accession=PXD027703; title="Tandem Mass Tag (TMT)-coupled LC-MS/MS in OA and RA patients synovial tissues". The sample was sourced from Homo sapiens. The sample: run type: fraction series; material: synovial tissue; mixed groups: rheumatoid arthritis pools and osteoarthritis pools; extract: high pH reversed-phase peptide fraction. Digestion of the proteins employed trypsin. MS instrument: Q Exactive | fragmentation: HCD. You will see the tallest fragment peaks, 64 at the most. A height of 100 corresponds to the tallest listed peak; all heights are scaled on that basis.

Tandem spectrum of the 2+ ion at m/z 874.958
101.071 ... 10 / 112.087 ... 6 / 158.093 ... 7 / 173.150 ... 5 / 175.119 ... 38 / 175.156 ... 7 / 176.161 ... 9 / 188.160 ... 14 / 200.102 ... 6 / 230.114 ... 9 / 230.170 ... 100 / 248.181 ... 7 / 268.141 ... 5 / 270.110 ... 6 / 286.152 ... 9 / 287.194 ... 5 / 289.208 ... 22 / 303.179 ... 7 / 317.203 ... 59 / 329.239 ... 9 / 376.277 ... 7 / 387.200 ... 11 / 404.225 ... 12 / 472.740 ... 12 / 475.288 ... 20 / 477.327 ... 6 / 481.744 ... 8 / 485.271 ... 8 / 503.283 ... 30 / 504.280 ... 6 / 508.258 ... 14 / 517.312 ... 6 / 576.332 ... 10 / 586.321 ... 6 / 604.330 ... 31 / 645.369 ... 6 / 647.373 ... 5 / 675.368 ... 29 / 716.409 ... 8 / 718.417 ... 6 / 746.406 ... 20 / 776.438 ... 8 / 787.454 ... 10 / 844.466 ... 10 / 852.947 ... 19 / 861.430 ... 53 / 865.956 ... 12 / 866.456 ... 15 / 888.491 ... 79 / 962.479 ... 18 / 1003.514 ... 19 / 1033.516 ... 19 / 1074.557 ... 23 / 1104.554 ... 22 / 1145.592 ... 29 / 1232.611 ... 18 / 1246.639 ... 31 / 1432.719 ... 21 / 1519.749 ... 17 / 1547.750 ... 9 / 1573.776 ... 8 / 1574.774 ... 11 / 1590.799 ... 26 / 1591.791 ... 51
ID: [+229.1629]-SWTAADTAAQITQR (prob. 99%)
Calculated mass: 1747.9056 Da
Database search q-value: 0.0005
Residues the ladder does not order: none
Explained peaks: 175.119 y1, 303.179 y2, 404.225 y3, 517.312 y4, 645.369 y5, 716.409 y6, 888.491 y8, 1003.514 y9, 1074.557 y10, 1145.592 y11, 1246.639 y12, 1432.719 y13, 317.203 b1, 503.283 b2, 604.330 b3, 675.368 b4, 746.406 b5, 861.430 b6, 962.479 b7, 1033.516 b8, 1104.554 b9, 1232.611 b10, 158.093 y1-NH3, 286.152 y2-NH3, 387.200 y3-NH3, 485.271 b2-H2O, 586.321 b3-H2O, 289.208 a1, 475.288 a2, 576.332 a3, 647.373 a4, 865.956 prec-H2O^2, 866.456 prec-NH3^2, 200.102 internal-AQ, 230.114 internal-TQ, 101.071 imm. Q, 112.087 imm. R-NH3, 230.170 whole tag